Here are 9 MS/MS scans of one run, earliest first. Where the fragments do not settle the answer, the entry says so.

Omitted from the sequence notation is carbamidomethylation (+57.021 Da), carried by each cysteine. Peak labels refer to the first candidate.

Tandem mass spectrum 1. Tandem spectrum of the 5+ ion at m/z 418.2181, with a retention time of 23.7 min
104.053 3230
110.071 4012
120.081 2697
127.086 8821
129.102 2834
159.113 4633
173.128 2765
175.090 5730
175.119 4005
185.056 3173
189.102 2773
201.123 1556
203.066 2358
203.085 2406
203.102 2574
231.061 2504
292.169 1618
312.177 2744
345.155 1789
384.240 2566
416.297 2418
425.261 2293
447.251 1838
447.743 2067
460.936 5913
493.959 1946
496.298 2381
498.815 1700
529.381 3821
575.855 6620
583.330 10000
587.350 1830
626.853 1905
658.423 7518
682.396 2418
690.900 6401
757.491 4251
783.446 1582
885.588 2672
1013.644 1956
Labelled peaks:
| m/z | ion |
|---|---|
| 416.297 | y3 +LRK |
| 529.381 | y4 +L |
| 658.423 | y5 +E |
| 757.491 | y6 +V |
| 885.588 | y7 +K |
| 1013.644 | y8 +Q |
| 575.855 | y9^2 +H |
| 384.240 | y9^3 |
| 690.900 | y11^2 +TE |
| 460.936 | y11^3 |
| 493.959 | y12^3 +V |
| 203.085 | b2 +AM |
| 129.102 | y1-H2O |
| 498.815 | y8-NH3^2 |
| 175.090 | a2 |
| 173.128 | int(VT-CO) |
| 185.056 | int(DS-H2O) |
| 201.123 | int(VT) |
| 203.066 | int(DS) |
| 231.061 | int(DD) |
| 104.053 | Imm-M |
| 110.071 | Imm-H |
Sequence: AMDDSSVTEHQKVELLRK selected as M+1
Match confidence: 99%
Backbone bonds with an ion: 10 of 17 | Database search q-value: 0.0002

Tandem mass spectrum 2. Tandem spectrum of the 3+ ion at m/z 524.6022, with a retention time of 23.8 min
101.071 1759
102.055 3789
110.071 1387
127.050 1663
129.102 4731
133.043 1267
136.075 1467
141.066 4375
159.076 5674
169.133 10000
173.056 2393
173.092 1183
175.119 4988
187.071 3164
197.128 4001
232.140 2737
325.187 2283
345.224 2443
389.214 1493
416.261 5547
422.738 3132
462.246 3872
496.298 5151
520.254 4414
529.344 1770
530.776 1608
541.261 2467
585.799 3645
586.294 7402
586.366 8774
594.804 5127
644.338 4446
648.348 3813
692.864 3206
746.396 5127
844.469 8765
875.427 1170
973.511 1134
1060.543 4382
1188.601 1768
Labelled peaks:
| m/z | ion |
|---|---|
| 175.119 | y1 +R |
| 389.214 | y3 +VD |
| 520.254 | y4 +M |
| 648.348 | y5 +K |
| 844.469 | y7 +PV |
| 422.738 | y7^2 |
| 973.511 | y8 +E |
| 1060.543 | y9 +S |
| 530.776 | y9^2 |
| 1188.601 | y10 +Q |
| 594.804 | y10^2 |
| 644.338 | y11^2 +V |
| 692.864 | y12^2 +P |
| 462.246 | y12^3 |
| 187.071 | b2 +GE |
| 585.799 | y10-H2O^2 |
| 586.294 | y10-NH3^2 |
| 159.076 | a2 |
| 169.133 | int(PV-CO) |
| 197.128 | int(PV) |
| 325.187 | int(PVQ) |
| 541.261 | int(PVQSE) |
| 101.071 | Imm-Q |
| 102.055 | Imm-E |
Sequence: GEPVQSEPVKMVDR selected as M+1
Match confidence: 99%
Backbone bonds with an ion: 10 of 13 | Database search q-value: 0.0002

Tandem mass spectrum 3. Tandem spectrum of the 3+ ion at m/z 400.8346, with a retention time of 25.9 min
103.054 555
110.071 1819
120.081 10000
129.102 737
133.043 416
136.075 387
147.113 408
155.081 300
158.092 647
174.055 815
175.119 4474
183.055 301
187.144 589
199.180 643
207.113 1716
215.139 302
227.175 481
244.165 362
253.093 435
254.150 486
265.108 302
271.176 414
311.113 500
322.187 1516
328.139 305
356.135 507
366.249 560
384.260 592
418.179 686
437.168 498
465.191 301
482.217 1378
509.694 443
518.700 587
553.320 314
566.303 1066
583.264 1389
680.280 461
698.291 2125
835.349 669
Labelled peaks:
| m/z | ion |
|---|---|
| 175.119 | y1 +R |
| 322.187 | y2 +F |
| 482.217 | y3 +C |
| 583.264 | y4 +T |
| 698.291 | y5 +D |
| 835.349 | y6 +H |
| 418.179 | y6^2 |
| 158.092 | y1-NH3 |
| 465.191 | y3-NH3 |
| 680.280 | y5-H2O |
| 518.700 | y7-NH3^2 |
| 253.093 | int(HD) |
| 328.139 | int(W[+31.9898]H-CO) |
| 356.135 | int(W[+31.9898]H) |
| 110.071 | Imm-H |
| 120.081 | Imm-F |
| 133.043 | Imm-C(cam) |
Sequence: FW[+31.9898]HDTCFR
Match confidence: 90%
Backbone bonds with an ion: 6 of 7 | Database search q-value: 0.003

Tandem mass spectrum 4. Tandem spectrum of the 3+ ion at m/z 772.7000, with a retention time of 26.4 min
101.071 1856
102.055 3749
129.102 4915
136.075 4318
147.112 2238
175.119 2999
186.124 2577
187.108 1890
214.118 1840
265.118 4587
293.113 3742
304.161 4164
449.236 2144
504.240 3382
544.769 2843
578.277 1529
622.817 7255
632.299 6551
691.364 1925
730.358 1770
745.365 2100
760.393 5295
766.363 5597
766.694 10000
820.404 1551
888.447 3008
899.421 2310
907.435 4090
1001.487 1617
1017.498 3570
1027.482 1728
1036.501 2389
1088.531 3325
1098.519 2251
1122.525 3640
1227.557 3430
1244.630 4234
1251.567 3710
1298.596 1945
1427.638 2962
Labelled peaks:
| m/z | ion |
|---|---|
| 175.119 | y1 +R |
| 304.161 | y2 +E |
| 504.240 | y4 +AE |
| 632.299 | y5 +Q |
| 760.393 | y6 +K |
| 888.447 | y7 +Q |
| 1017.498 | y8 +E |
| 1088.531 | y9 +A |
| 544.769 | y9^2 |
| 1036.501 | y18^2 |
| 899.421 | b8 |
| 1027.482 | b9 +Q |
| 1098.519 | b10 +A |
| 1227.557 | b11 +E |
| 1298.596 | b12 +A |
| 1427.638 | b13 +E |
| 102.055 | a1 |
| 766.363 | precursor-H2O^3 |
| 766.694 | precursor-NH3^3 |
| 101.071 | Imm-Q |
Sequence: ENALDRAEQAEAEQKQAEER selected as M+1
Match confidence: 99%
Backbone bonds with an ion: 12 of 19 | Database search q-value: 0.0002

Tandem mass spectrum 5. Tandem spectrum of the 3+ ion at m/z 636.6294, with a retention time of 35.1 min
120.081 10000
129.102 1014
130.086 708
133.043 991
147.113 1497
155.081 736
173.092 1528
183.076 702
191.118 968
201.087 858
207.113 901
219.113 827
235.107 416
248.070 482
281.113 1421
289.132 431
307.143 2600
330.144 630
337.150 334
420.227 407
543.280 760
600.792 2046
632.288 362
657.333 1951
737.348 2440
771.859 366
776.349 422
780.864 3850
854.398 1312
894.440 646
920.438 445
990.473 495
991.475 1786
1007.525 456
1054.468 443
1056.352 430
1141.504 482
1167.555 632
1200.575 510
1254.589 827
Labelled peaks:
| m/z | ion |
|---|---|
| 147.113 | y1 +K |
| 307.143 | y2 +C |
| 420.227 | y3 +I |
| 543.280 | y9^2 |
| 1200.575 | y10 +D |
| 600.792 | y10^2 |
| 657.333 | y11^2 +I |
| 737.348 | y12^2 +C |
| 780.864 | y13^2 +S |
| 854.398 | y14^2 +F |
| 201.087 | b2 +EA |
| 129.102 | y1-H2O |
| 130.086 | y1-NH3 |
| 289.132 | y2-H2O |
| 771.859 | y13-H2O^2 |
| 183.076 | b2-H2O |
| 330.144 | b3-H2O |
| 173.092 | a2 |
| 191.118 | int(AF-CO) |
| 207.113 | int(FS-CO) |
| 219.113 | int(AF) |
| 235.107 | int(FS) |
| 248.070 | int(SC) |
| 120.081 | Imm-F |
| 133.043 | Imm-C(cam) |
Sequence: EAFSCIDQNRD[-18.0106]GIICK
Match confidence: 75%
Other candidates: EAFSCID[-18.0106]QNRDGIICK, 5%
Localization is not certain.

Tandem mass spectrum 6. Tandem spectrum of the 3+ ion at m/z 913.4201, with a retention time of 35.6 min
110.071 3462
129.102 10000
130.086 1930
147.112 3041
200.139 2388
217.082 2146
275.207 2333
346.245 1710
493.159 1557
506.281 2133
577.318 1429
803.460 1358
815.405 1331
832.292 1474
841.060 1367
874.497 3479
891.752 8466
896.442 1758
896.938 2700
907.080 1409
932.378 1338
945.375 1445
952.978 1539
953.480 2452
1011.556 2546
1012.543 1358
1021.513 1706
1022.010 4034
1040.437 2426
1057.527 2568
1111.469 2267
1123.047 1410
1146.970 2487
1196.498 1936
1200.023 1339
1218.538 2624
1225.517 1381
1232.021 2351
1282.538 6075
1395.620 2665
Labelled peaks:
| m/z | ion |
|---|---|
| 147.112 | y1 +K |
| 275.207 | y2 +K |
| 346.245 | y3 +A |
| 803.460 | y7 |
| 874.497 | y8 +A |
| 1011.556 | y9 +H |
| 506.281 | y9^2 |
| 577.318 | y11^2 +AA |
| 896.442 | y16^2 |
| 952.978 | y17^2 +L |
| 1021.513 | y18^2 +H |
| 217.082 | b2 +SE |
| 493.159 | b4 +M[+15.9949]E |
| 832.292 | b7 +MAH |
| 945.375 | b8 +L |
| 129.102 | y1-H2O |
| 130.086 | y1-NH3 |
| 907.080 | precursor-NH3^3 |
| 110.071 | Imm-H |
| 896.938 | y16^2 M+1 |
| 953.480 | y17^2 M+1 |
| 1022.010 | y18^2 M+1 |
Sequence: SEM[+15.9949]EMAHLYSLCDAAHAQTEVAKK selected as M+2
Match confidence: 90%
Other candidates: SEMEM[+15.9949]AHLYSLCDAAHAQTEVAKK selected as M+2, 5%
Localization is not certain.
Backbone bonds with an ion: 12 of 23 | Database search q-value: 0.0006

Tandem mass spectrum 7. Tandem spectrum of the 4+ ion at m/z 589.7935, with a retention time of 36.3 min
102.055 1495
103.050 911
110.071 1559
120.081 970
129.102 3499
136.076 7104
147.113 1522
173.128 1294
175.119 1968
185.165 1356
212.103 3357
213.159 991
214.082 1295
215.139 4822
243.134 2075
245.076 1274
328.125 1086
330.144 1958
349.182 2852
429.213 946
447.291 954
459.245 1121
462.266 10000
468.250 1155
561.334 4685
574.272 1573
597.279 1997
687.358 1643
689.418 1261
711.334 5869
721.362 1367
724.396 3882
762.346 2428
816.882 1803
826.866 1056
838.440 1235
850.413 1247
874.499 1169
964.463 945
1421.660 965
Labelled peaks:
| m/z | ion |
|---|---|
| 175.119 | y1 +R |
| 349.182 | y3 +SS |
| 462.266 | y4 +L |
| 561.334 | y5 +V |
| 724.396 | y6 +Y |
| 838.440 | y7 +N |
| 468.250 | y8^2 +P |
| 721.362 | b6 |
| 597.279 | b11^2 |
| 1421.660 | b13 +LD |
| 711.334 | b13^2 |
| 816.882 | b15^2 +PN |
| 459.245 | y8-H2O^2 |
| 185.165 | int(VL-CO) |
| 212.103 | int(PN) |
| 213.159 | int(VL) |
| 102.055 | Imm-E |
| 110.071 | Imm-H |
| 136.076 | Imm-Y |
Sequence: LNHENLKGGDDLDPNYVLSSR
Match confidence: 90%
Backbone bonds with an ion: 9 of 20 | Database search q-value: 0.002

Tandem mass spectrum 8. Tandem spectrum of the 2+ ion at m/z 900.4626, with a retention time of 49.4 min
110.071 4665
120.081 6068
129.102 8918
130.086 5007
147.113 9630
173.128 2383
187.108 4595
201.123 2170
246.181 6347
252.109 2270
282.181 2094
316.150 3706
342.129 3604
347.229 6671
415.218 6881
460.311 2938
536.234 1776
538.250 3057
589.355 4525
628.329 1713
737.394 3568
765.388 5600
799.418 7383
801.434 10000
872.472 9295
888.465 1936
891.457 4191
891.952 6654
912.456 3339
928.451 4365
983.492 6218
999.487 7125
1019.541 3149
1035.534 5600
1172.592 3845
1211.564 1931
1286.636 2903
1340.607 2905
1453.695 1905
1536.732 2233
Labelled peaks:
| m/z | ion |
|---|---|
| 147.113 | y1 +K |
| 246.181 | y2 +V |
| 347.229 | y3 +T |
| 460.311 | y4 +L |
| 589.355 | y5 +E |
| 888.465 | y8 +AP[+15.9949]D |
| 1035.534 | y9 +F |
| 1172.592 | y10 +H |
| 1286.636 | y11 +N |
| 187.108 | b2 +VS |
| 415.218 | b4 +LD |
| 628.329 | b6 +VN |
| 765.388 | b7 +H |
| 912.456 | b8 +F |
| 983.492 | b9 +A |
| 1211.564 | b11 +P[+15.9949]D |
| 1340.607 | b12 +E |
| 1453.695 | b13 +L |
| 129.102 | y1-H2O |
| 130.086 | y1-NH3 |
| 799.418 | y7-H2O |
| 282.181 | b3-H2O |
| 1536.732 | b14-H2O |
| 737.394 | a7 |
| 891.457 | precursor-H2O^2 |
| 891.952 | precursor-NH3^2 |
| 173.128 | int(SL-CO) |
| 201.123 | int(SL) |
| 252.109 | int(NH) |
| 316.150 | int(SLD) |
| 110.071 | Imm-H |
| 120.081 | Imm-F |
Sequence: VSLDVNHFAP[+15.9949]DELTVK
Match confidence: 15%
Other candidates: VSLDVNH[+15.9949]FAPDELTVK, 10%
Localization is not certain.

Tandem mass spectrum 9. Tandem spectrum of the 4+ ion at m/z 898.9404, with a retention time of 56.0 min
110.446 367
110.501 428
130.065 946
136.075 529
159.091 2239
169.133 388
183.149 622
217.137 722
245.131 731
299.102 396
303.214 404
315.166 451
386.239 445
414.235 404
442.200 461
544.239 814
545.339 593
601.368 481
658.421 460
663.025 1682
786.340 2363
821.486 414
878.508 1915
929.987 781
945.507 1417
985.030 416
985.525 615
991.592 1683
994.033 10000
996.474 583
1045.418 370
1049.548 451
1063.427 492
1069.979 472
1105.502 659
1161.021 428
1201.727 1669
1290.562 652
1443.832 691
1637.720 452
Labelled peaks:
| m/z | ion |
|---|---|
| 303.214 | y2 +RK |
| 545.339 | y4 +LE |
| 658.421 | y5 +I |
| 821.486 | y6 +Y |
| 878.508 | y7 +G |
| 991.592 | y8 +L |
| 1201.727 | y10 +PI |
| 601.368 | y10^2 |
| 1443.832 | y13 +GGQ |
| 945.507 | y17^2 |
| 994.033 | y18^2 +P |
| 663.025 | y18^3 |
| 315.166 | b3 +ISN |
| 414.235 | b4 +V |
| 1063.427 | b10 |
| 1290.562 | b12 +VQ |
| 985.030 | y18-H2O^2 |
| 985.525 | y18-NH3^2 |
| 1049.548 | y19-H2O^2 |
| 1045.418 | b10-H2O |
| 386.239 | a4 |
| 544.239 | int(PPAYD) |
| 136.075 | Imm-Y |
| 159.091 | Imm-W |
Sequence: ISNVGEDSCTVQWEPPAYDGGQPILGYILERK selected as M+1
Match confidence: 90%
Backbone bonds with an ion: 14 of 31 | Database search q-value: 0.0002

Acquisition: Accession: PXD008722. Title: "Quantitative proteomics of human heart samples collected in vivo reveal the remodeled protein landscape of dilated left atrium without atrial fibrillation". The sample originates from Homo sapiens. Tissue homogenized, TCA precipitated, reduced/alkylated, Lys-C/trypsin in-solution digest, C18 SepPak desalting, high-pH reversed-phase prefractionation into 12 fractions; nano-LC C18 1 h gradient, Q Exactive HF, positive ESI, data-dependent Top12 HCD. Sample conditions: material: right atrium biopsy; clinical group: mitral valve regurgitation; fraction: 4. The proteins underwent trypsin digestion. Fragmentation technique: HCD.